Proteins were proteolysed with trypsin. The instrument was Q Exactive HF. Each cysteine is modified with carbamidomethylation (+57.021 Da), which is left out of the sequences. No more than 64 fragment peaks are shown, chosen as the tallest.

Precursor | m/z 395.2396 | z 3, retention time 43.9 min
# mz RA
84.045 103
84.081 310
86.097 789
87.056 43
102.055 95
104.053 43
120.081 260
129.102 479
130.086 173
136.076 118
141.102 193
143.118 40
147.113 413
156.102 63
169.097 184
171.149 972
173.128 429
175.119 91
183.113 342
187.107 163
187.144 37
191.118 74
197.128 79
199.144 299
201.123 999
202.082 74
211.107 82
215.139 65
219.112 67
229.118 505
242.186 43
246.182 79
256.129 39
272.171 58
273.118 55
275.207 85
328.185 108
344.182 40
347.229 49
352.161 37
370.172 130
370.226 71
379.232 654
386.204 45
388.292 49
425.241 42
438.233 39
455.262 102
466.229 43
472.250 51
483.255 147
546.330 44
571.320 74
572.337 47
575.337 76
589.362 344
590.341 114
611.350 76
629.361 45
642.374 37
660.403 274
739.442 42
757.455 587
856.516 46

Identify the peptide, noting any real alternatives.
  VVEVPASNLKK (confidence 99%)

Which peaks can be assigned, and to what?
201.12 int(VE-CO), 171.15 a2, 86.10 immonium L/I, 379.23 y7²⁺, 757.46 y7, 229.12 int(VE), 129.10 y1-H2O, 147.11 y1, 589.36 y5, 84.08 immonium K-NH3, 199.14 b2, 660.40 y6, 141.10 int(PA-CO), 169.10 int(PA), 130.09 y1-NH3, 483.26 int(PASNL), 370.17 int(PASN), 328.19 b3, 84.05 immonium E-H2O, 102.06 immonium E, 275.21 y2, 211.11 int(VE-H2O), 197.13 int(VP), 611.35 int(PASNLK), 202.08 int(SN), 370.23 y7-H2O²⁺, 273.12 int(ASN), 388.29 y3, 572.34 y5-NH3, 856.52 y8, 386.20 int(ASNL), 242.19 int(LK), 87.06 immonium N, 739.44 y7-H2O, 425.24 int(VEVP), 256.13 int(PAS)

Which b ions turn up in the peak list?
b2 and b3.